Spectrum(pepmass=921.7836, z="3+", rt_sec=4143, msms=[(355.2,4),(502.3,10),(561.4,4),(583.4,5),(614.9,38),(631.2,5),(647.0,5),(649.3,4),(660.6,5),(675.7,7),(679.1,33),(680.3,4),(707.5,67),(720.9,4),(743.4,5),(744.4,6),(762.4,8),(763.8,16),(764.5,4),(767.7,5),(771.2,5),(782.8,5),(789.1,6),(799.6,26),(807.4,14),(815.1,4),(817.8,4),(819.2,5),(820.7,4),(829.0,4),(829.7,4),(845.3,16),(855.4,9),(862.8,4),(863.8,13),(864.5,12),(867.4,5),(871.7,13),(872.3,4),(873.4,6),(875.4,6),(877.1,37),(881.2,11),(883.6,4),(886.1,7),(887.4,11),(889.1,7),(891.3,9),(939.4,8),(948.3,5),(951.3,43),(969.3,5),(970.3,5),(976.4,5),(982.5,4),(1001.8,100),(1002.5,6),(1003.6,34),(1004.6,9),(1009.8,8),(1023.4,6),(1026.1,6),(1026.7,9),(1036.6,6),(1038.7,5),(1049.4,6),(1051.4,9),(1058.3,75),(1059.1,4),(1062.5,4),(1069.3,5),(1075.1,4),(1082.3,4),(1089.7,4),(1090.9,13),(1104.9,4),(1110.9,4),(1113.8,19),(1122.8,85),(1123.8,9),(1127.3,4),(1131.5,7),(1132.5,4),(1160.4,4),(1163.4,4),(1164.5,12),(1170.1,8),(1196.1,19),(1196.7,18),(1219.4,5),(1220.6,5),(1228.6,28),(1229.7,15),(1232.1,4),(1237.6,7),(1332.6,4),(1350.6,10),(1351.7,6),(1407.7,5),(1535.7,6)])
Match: EGDAFELTC(pam)EAIGKPQPVM(ox)VTWVR (70%)
Matched peaks: 355.2 [b4-H2O]; 502.3 [b5-H2O or y8^2]; 561.4 [y4]; 614.9 [y10^2]; 631.2 [b6-H2O]; 649.3 [b6]; 679.1 [y11^2]; 707.5 [y12^2]; 744.4 [b7-H2O]; 762.4 [b7]; 763.8 [y13^2]; 799.6 [y14^2]; 807.4 [y6]; 845.3 [b8-H2O]; 864.5 [y15^2]; 881.2 [b16^2]; 951.3 [y16^2]; 1001.8 [y17^2]; 1003.6 [y8]; 1004.6 [y8 13C]; 1058.3 [y18^2]; 1113.8 [y19-H2O^2 or y9-H2O]; 1122.8 [y19^2]; 1131.5 [y9]; 1132.5 [y9 13C]; 1196.1 [y20^2]; 1228.6 [y10]; 1229.7 [y10 13C]; 1237.6 [b11]; 1350.6 [b12]; 1351.7 [b12 13C]; 1407.7 [b13]; 1535.7 [b14]

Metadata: Species in the dataset: Mus musculus and Rattus norvegicus. The sample: material: brain membrane fraction; treatment: affinity purification with anti-NRX1-3; method: Orbitrap Elite, CID top10. Enzyme used for proteolysis: trypsin. Ions fragmented via CID. Fragment m/z values are accurate only to about 0.5.